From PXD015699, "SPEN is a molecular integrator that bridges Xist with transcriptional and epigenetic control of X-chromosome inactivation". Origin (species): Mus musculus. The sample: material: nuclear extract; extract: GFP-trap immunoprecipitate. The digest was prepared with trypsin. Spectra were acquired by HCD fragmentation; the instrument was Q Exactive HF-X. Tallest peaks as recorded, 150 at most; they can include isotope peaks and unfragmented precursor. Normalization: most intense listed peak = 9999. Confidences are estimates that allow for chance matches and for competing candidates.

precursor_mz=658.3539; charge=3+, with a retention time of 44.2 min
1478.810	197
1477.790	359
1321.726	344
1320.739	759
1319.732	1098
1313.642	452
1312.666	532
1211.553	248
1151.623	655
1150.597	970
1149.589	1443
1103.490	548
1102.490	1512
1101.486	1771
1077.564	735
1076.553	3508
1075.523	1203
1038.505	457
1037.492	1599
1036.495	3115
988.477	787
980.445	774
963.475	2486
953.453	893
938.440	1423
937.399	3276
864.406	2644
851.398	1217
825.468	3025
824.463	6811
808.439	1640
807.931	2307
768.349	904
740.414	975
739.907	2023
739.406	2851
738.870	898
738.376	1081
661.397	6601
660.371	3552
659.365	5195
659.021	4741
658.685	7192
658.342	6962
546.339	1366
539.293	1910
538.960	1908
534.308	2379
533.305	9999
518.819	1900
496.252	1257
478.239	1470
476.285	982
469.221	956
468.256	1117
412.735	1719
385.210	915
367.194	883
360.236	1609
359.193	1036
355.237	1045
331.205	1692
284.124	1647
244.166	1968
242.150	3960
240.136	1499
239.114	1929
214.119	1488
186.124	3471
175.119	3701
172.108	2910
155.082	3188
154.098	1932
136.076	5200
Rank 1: GSITHGTPADVLYKGTISR, probability 99%
Modifications: none
Precursor mass error: +1.1 ppm
Matched intensity: 50%
Backbone bonds with an ion: 11 of 18
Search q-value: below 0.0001
Protein's organism: Mus musculus
Peak annotations: 175.12 y1 +R, 476.29 y4 +TIS, 533.31 y5 +G, 661.40 y6 +K, 331.21 y6^2, 824.46 y7 +Y, 412.74 y7^2, 518.82 y9^2 +VL, 1151.62 y10 +D, 1319.73 y12 +PA, 1477.79 y14 +GT, 739.41 y14^2, 807.93 y15^2 +H, 359.19 b4, 496.25 b5 +H, 469.22 b10^2, 1036.50 b11 +V, 1149.59 b12 +L, 1312.67 b13 +Y, 240.14 b3-H2O, 478.24 b5-H2O, 468.26 a5, 186.12 internal KG, 239.11 internal TH, 284.12 internal PAD, 136.08 Imm-Y, 534.31 y5 isotope, 739.91 y14^2 isotope, 740.41 y14^2 2nd isotope, 808.44 y15^2 isotope, 825.47 y7 isotope, 1037.49 b11 isotope, 1150.60 b12 isotope, 1320.74 y12 isotope